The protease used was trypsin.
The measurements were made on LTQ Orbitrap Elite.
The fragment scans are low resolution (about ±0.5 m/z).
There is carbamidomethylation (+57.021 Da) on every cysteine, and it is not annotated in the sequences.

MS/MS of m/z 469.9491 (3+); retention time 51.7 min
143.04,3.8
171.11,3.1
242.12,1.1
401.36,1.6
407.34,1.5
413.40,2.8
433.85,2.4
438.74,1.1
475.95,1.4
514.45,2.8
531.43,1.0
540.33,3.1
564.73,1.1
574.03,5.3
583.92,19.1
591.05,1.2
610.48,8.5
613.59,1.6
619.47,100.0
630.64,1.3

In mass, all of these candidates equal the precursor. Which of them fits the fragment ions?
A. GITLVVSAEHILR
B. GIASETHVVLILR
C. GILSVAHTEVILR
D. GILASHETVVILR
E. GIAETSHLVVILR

Answer: B
Ion types: b and y; matched: 4 for A, 9 for B, 4 for C, 3 for D and 5 for E.

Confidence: firm, 99%
Peak identities:
y4 514.45
y9++ 540.33
y10++ 583.92
y11++ 619.47
y11+++ 413.40
b2 171.11
y11-H2O++ 610.48
a2 143.04